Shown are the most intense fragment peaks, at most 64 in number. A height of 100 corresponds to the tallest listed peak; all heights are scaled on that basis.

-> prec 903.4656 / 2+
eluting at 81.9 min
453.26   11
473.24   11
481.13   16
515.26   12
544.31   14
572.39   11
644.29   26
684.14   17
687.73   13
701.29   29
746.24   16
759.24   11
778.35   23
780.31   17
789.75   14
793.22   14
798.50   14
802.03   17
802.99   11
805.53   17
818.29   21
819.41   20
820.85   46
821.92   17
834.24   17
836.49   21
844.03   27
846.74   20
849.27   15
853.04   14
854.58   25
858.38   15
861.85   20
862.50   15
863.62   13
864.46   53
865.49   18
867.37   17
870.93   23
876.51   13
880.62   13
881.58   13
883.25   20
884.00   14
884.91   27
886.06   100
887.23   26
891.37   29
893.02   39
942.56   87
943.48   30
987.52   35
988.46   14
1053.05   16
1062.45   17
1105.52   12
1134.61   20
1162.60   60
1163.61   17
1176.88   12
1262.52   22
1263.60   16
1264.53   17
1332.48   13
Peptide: (pyro)-QVGVGGYGYPAMVALNVK [0.90]
Mods: cyclisation to pyroglutamate on the N-terminus
Intensity explained: 31%
Cleavages seen: 7 of 17
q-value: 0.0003
Annotation:
473.24	y4
544.31	y5
942.56	y9
1105.52	y10
1162.60	y11
798.50	y16++
481.13	b6
644.29	b7
701.29	b8
864.46	b9
1262.52	b13
453.26	a6
865.49	b9 13C
943.48	y9 13C
1163.61	y11 13C
1263.60	b13 13C

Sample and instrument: Proteolytic enzyme: trypsin. MS2 fragmentation method: CID. MS2 resolution: low (0.5 m/z tolerance).